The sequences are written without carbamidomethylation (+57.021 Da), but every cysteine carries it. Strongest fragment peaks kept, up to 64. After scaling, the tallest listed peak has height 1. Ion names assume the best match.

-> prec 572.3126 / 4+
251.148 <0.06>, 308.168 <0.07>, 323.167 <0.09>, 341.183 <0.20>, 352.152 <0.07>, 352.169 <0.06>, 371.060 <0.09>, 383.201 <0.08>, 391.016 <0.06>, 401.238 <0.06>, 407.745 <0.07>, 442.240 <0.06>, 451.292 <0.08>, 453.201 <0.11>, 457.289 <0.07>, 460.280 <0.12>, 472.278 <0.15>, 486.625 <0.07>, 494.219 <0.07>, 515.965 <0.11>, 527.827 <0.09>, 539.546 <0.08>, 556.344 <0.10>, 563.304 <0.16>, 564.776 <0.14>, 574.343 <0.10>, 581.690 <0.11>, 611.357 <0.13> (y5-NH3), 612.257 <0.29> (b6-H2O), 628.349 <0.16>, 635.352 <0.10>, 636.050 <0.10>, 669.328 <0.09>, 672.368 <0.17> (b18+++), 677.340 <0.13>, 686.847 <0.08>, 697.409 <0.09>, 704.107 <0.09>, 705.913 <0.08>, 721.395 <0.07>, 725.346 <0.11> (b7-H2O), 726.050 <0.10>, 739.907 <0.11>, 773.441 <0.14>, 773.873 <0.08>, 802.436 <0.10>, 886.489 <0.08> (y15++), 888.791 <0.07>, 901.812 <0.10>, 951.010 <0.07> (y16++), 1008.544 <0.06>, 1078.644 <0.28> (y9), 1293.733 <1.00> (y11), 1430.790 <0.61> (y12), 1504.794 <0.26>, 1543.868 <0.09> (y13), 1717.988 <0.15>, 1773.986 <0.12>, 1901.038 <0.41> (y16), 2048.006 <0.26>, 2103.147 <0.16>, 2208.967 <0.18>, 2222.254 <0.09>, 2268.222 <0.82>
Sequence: QGSIEDLLHSQVTLHSIRPR, 0.90
Formula: C98H164N32O31; Share of listed intensity explained: 34%; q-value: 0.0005; Observed mass: 2285.221 Da; Residues whose order the peaks leave open: Q1-I4, D6-L7, S10-Q11, V12-R18, P19-R20

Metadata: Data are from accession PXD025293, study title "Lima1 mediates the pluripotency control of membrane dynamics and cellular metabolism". The sample was sourced from Mus musculus. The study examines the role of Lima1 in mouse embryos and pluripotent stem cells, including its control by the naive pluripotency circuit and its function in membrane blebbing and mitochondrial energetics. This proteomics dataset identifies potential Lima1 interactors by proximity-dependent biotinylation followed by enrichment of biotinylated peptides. Sample details: treatment: proximity-dependent biotinylation of Lima1 interactors; extract: anti-biotin antibody enrichment of biotinylated peptides. Proteins were proteolysed with trypsin. Note that the instrument was timsTOF Pro. Fragment peaks have been charge-reduced to 1+ wherever their charge could be determined.